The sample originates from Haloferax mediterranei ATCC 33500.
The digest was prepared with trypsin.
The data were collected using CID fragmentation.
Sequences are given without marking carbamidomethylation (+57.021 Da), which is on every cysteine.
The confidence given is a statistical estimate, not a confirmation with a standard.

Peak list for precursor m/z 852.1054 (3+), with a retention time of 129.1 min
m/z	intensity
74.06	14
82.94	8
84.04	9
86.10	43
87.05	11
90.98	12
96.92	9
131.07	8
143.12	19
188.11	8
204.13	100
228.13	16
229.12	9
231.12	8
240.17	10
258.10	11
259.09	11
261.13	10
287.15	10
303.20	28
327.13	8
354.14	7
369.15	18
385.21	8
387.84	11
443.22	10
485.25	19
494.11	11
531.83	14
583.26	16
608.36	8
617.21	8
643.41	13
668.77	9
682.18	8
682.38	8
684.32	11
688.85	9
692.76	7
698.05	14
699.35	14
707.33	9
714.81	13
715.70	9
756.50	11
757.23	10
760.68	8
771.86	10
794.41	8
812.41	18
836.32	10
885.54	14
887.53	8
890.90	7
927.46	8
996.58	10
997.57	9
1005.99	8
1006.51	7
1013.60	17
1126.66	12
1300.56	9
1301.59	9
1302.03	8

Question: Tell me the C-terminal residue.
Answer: Lysine [K].

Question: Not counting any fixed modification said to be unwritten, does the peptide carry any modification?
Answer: No modifications to list.

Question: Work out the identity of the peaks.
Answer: 74.06 [y1 2+], 204.13 [y2], 303.20 [y3], 643.41 [y6], 756.50 [y7], 885.54 [y8], 1013.60 [y9], 1126.66 [y10], 485.25 [b4], 699.35 [b6], 927.46 [b8], 996.58 [y9-NH3], 369.15 [b3-NH3], 583.26 [b5-NH3], 794.41 [b7-H2O], 287.15 [a2], 259.09 [internal-EE], 385.21 [internal-AVDV], 443.22 [internal-DVLD], 86.10 [imm. L/I]

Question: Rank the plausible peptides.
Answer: QWAVDVLDEENELQEIVQLVGK
Assignment confidence: confident

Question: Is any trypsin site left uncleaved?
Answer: No missed sites.

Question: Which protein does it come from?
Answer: A-type ATP synthase subunit A (atpA, I3R1D1), residues 462 to 483.

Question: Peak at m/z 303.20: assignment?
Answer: m/z: 303.20 | Ion: y3 | Description: the last 3 residues (VGK), charge 1+